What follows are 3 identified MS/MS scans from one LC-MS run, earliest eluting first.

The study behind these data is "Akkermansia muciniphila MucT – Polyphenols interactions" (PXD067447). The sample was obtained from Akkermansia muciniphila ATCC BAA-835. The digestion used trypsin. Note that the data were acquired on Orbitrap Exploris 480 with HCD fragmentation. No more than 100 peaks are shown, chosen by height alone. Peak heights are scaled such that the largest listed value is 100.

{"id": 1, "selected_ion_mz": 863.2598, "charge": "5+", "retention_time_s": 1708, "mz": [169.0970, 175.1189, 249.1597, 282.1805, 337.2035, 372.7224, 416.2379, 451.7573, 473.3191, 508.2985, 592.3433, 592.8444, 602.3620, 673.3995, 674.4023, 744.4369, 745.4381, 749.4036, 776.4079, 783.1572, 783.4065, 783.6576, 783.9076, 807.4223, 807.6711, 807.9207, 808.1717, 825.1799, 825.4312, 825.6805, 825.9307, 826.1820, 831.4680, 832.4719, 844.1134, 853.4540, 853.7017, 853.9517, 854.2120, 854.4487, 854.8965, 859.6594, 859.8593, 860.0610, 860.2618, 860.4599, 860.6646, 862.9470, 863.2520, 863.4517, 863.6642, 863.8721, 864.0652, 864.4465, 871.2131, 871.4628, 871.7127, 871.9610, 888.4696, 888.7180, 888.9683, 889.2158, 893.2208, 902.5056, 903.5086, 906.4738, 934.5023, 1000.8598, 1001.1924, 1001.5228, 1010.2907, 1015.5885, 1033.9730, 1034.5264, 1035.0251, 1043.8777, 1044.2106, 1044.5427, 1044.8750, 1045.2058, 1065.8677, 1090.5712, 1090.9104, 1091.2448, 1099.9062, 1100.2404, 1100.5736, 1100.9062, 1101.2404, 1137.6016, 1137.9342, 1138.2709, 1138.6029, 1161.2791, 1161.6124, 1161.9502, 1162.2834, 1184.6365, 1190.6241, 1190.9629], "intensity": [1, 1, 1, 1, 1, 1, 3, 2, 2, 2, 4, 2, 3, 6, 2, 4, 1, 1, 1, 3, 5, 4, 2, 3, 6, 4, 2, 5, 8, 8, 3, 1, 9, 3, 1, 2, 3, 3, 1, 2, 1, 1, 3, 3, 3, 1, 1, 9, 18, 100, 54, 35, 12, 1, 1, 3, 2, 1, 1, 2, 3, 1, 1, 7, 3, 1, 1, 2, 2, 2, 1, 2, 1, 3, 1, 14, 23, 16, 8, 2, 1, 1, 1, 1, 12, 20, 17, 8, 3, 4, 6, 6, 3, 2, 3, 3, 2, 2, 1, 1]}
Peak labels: y1 = 175.12 | y4 = 473.32 | y5 = 602.36 | y6 = 673.40 | y6++ = 337.20 | y7 = 744.44 | y7++ = 372.72 | y8 = 831.47 | y8++ = 416.24 | y9 = 902.51 | y9++ = 451.76 | y10 = 1015.59 | y10++ = 508.30 | y12++ = 592.34 | b16++ = 934.50 | b26+++ = 1000.86 | b29+++ = 1099.91 | b30+++ = 1137.60 | b31+++ = 1161.28 | a2 = 249.16 | p-H2O^5 = 859.66 | p-NH3^5 = 859.86 | p^5 = 863.25 | AP internal = 169.10 | PAL internal = 282.18 | y12++ isotope = 592.84 | y6 isotope = 674.40 | y7 isotope = 745.44 | y8 isotope = 832.47 | p-NH3^5 isotope = 860.06 | p-NH3^5 2nd isotope = 860.26 | p-NH3^5 3rd isotope = 860.46 | y9 isotope = 903.51 | b26+++ isotope = 1001.19 | b26+++ 2nd isotope = 1001.52 | b29+++ isotope = 1100.24 | b29+++ 2nd isotope = 1100.57 | b29+++ 3rd isotope = 1100.91 | b30+++ isotope = 1137.93 | b30+++ 2nd isotope = 1138.27 | b30+++ 3rd isotope = 1138.60 | b31+++ isotope = 1161.61 | b31+++ 2nd isotope = 1161.95 | b31+++ 3rd isotope = 1162.28
Top candidate: YINAETRIPQPVIRTDAEAPHRPSTWEPALASAAEAVKR
Estimated confidence: 90%
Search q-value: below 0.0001
Neutral mass: 4311.263 Da

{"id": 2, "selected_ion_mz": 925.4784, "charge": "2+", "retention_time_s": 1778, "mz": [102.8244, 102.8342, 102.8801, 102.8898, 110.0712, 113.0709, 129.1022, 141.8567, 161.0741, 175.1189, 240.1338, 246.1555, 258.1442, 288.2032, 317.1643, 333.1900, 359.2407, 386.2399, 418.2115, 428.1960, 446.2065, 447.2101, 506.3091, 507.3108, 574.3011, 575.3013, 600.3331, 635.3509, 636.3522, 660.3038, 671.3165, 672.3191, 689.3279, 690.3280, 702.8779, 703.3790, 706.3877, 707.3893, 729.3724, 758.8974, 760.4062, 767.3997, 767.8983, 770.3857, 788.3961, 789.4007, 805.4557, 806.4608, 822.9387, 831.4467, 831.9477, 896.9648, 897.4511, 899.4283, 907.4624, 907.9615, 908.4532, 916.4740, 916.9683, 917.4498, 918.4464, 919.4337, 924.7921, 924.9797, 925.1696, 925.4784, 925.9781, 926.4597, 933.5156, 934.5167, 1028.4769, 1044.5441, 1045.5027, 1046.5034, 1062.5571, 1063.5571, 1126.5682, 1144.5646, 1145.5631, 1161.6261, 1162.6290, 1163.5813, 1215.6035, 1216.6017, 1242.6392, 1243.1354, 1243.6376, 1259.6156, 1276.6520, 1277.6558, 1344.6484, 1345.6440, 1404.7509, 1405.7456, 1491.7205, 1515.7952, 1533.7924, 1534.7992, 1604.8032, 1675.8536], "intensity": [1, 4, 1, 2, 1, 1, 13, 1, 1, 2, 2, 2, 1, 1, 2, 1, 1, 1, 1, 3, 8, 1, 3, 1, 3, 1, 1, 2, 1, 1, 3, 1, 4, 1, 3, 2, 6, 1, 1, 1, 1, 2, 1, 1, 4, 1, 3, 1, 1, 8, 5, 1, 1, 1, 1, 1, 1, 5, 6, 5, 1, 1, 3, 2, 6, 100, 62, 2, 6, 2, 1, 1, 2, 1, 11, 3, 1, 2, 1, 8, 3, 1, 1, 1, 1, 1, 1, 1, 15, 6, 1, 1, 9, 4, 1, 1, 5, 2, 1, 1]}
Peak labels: y1 = 175.12 | y2 = 246.16 | y3 = 359.24 | y4 = 506.31 | y5 = 635.35 | y6 = 706.39 | y7 = 805.46 | y8 = 933.52 | y9 = 1062.56 | y10 = 1161.63 | y11 = 1276.65 | y12 = 1404.75 | y12++ = 702.88 | y13 = 1533.79 | y13++ = 767.40 | y14++ = 831.45 | y15++ = 896.96 | b3 = 317.16 | b4 = 446.21 | b5 = 574.30 | b6 = 689.33 | b7 = 788.40 | b9 = 1045.50 | b10 = 1144.56 | b11 = 1215.60 | b12 = 1344.65 | b13 = 1491.72 | b14 = 1604.80 | y9-H2O = 1044.54 | y11-NH3 = 1259.62 | y14-NH3++ = 822.94 | b4-H2O = 428.20 | b6-H2O = 671.32 | b7-H2O = 770.39 | b8-H2O = 899.43 | b9-NH3 = 1028.48 | a2 = 161.07 | a4 = 418.21 | a7 = 760.41 | p-H2O++ = 916.47 | p++ = 925.48 | KE-H2O internal = 240.13 | KE internal = 258.14 | KEK internal = 386.24 | b4 isotope = 447.21 | y4 isotope = 507.31 | b5 isotope = 575.30 | y5 isotope = 636.35 | b6-H2O isotope = 672.32 | b6 isotope = 690.33 | y12++ isotope = 703.38 | y6 isotope = 707.39 | y13++ isotope = 767.90 | b7 isotope = 789.40 | y7 isotope = 806.46 | y14++ isotope = 831.95 | p-H2O++ isotope = 916.97 | p++ isotope = 925.98 | y8 isotope = 934.52 | b9 isotope = 1046.50 | y9 isotope = 1063.56 | b10 isotope = 1145.56 | y10 isotope = 1162.63 | b11 isotope = 1216.60 | y11 isotope = 1277.66 | b12 isotope = 1345.64 | y12 isotope = 1405.75 | y13 isotope = 1534.80
Top candidate: GMKEKDVEQVAEFIAR
Estimated confidence: 99%
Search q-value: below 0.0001
Neutral mass: 1848.942 Da

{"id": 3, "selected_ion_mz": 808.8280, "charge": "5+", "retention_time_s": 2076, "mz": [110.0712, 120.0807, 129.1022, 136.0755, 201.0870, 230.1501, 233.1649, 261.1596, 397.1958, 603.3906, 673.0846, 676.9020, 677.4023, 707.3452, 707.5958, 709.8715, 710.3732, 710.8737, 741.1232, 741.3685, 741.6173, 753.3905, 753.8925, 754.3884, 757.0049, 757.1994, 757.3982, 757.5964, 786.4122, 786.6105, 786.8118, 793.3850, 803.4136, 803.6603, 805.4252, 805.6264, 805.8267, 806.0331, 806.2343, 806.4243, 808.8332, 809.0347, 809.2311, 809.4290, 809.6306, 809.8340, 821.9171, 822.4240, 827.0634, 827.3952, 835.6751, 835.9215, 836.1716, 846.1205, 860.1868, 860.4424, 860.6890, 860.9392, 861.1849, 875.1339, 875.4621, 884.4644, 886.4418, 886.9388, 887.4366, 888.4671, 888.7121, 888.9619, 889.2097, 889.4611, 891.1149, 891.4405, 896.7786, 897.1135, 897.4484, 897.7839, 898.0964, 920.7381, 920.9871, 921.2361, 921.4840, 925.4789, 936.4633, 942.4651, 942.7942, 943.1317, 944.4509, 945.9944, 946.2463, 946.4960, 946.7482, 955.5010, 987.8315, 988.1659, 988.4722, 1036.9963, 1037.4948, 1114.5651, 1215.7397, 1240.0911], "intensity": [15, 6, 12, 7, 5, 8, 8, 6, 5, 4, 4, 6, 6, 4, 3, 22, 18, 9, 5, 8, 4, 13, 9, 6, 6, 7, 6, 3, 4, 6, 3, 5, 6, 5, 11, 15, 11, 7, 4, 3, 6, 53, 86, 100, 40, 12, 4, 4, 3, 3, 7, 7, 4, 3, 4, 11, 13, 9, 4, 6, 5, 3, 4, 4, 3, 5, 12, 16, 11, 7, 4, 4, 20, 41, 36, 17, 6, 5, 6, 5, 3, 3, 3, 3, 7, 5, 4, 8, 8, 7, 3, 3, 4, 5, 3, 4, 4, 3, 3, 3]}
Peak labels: y12++ = 709.87 | y13++ = 753.39 | y14++ = 821.92 | y15++ = 886.44 | y17++ = 1037.00 | y22+++ = 896.78 | y23+++ = 942.47 | b2 = 261.16 | b5 = 603.39 | b11 = 1215.74 | b12++ = 676.90 | a2 = 233.16 | p-NH3^5 = 805.43 | p^5 = 808.83 | imm H = 110.07 | imm F = 120.08 | imm Y = 136.08 | b12++ isotope = 677.40 | y12++ isotope = 710.37 | y12++ 2nd isotope = 710.87 | y13++ isotope = 753.89 | y13++ 2nd isotope = 754.39 | p-NH3^5 isotope = 805.63 | p-NH3^5 2nd isotope = 805.83 | p-NH3^5 3rd isotope = 806.03 | y14++ isotope = 822.42 | y15++ isotope = 886.94 | y15++ 2nd isotope = 887.44 | y22+++ isotope = 897.11 | y22+++ 2nd isotope = 897.45 | y22+++ 3rd isotope = 897.78 | y23+++ isotope = 942.79 | y23+++ 2nd isotope = 943.13 | y17++ isotope = 1037.49
Top candidate: LFTKLVEGITLHPIYNKWDEHSPVMPAGQFPYRR
Estimated confidence: 90%
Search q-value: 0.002
Neutral mass: 4039.104 Da